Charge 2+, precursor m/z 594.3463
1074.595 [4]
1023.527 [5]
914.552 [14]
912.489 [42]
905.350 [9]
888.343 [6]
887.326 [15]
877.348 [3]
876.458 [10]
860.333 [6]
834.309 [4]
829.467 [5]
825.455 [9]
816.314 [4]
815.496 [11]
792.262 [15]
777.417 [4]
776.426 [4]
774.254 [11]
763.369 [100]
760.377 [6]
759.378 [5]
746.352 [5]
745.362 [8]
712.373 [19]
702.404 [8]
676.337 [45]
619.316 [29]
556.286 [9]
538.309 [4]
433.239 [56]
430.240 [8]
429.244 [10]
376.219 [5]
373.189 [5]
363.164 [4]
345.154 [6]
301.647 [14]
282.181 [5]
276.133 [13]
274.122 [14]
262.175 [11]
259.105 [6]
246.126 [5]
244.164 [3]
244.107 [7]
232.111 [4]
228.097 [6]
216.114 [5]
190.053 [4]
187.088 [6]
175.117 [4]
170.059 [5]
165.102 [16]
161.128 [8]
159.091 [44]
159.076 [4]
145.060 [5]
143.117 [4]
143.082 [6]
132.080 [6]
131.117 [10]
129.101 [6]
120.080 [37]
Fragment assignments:
y6	702.404
y7 +L	815.496
y8 +V	914.552
y9 +C[Carbamidomethyl]	1074.595
b2 +LC[Carbamidomethyl]	274.122
b3 +V	373.189
y1-H2O	129.101
a2	246.126
Interpretation: LC[Carbamidomethyl]VLNIQSIK - 90%
Mods: carbamidomethylation on C2
Formula: C52H94N14O15S
Monoisotopic mass: 1186.6744 Da
Error: +3.1 ppm
Matched intensity: 9%
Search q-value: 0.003
Protein: Papilin (mlt-11, B9WRT9)
Species: Caenorhabditis elegans
Neutral mass: 1186.678 Da
Order not shown by the fragments: N5-K10

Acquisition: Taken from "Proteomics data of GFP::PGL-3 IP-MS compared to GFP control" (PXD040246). Organism of origin: Caenorhabditis elegans. The sample: material: embryos; treatment: heat stress (26 °C); extract: GFP-Trap immunoprecipitation. Protease for the digest: trypsin. Acquired on Orbitrap Exploris 480 with HCD.